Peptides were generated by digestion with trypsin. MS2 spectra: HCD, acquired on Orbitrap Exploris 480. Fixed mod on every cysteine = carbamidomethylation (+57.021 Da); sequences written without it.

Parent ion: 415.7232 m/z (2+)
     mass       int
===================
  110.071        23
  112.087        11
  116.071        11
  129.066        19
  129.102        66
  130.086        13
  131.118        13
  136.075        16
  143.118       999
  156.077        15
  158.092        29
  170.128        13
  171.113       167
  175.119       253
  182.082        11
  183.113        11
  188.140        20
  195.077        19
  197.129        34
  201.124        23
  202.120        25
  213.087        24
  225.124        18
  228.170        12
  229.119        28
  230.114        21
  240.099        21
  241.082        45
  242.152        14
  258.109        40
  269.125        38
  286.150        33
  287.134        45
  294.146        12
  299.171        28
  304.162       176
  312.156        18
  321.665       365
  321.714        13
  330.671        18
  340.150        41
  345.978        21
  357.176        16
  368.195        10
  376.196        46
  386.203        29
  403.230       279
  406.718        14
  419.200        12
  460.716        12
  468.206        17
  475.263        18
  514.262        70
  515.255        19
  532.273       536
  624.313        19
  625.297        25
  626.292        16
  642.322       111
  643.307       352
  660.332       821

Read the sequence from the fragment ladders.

With m/z 415.7232 and charge 2+, the precursor has a neutral mass of 829.432 Da.

y-ion series, C-terminus onward, starting at 19.018 (water plus a proton):
y1 175.119: +156.101 = R
y2 304.162: +129.043 = E
y3 403.230: +99.068 = V
y4 532.273: +129.043 = E
y5 660.332: +128.059 = Q
End of the y ladder to MH+: 170.11 = perhaps A + V, or G + L/I (order unknown)

With a proton (1.007) as the starting point, the b ladder from the N-terminus reads:
b2 171.113: +170.106 = perhaps A + V, or G + L/I (order unknown)
b3 299.171: +128.058 = Q

So far the sequence reads (170.106 Da)QEVER, with masses in place of the unread parts.

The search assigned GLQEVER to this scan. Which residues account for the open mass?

170.106 = GL (calculated 170.106)
Peptide mass: 829.429 Da (calculated).

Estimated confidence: very strong
Assignments:
ion	m/z
immonium R-NH3	112.087
a2	143.118
y1-NH3	158.092
b2	171.113
y1	175.119
EV-CO internal	201.124
EV internal	229.119
QE-CO internal	230.114
QE-H2O internal	240.099
LQ internal	242.152
QE internal	258.109
y2-H2O	286.150
y2-NH3	287.134
b3	299.171
y2	304.162
y5-H2O^2	321.665
y5^2	330.671
QEV internal	357.176
y3-NH3	386.203
y3	403.230
parent-H2O^2	406.718
y4-H2O	514.262
y4	532.273
y5-H2O	642.322
y5-NH3	643.307
y5	660.332